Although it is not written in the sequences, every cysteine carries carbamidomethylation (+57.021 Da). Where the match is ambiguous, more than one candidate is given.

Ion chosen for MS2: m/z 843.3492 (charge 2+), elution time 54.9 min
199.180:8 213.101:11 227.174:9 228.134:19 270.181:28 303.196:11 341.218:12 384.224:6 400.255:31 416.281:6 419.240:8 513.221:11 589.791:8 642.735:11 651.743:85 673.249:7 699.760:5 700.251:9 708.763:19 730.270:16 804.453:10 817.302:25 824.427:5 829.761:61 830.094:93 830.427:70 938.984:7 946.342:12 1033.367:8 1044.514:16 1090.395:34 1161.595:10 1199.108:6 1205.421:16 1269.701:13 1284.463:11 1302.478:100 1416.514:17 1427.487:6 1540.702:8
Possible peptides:
* [Carbamyl]-LINPDGSESGCGGWGH | 99%
Mods: carbamylation on the N-terminus
Precursor mass error: -3.6 ppm
Share of listed intensity explained: 53%
Backbone bonds with an ion: 11 of 15
Protein's organism: Homo sapiens
Ion assignments: 1302.48: y13; 651.74: y13 2+; 1090.40: y11; 270.18: b2; 817.30: y8; 228.13: int. IN; 708.76: y14 2+; 1416.51: y14; 1205.42: y12; 730.27: y7; 946.34: y9; 513.22: y5; 1284.46: y13-H2O; 642.74: y13-H2O 2+; 213.10: y2; 700.25: y14-NH3 2+; 1033.37: y10; 673.25: y6; 384.22: b3; 699.76: y14-H2O 2+

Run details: This sample is of Homo sapiens origin. Recorded for this sample: strain: BT-474; material: cultured breast cancer cells; extract: full proteome, hydrophilic strong anion exchange fractionation; fraction: 21. The experiment used HCD for fragmentation.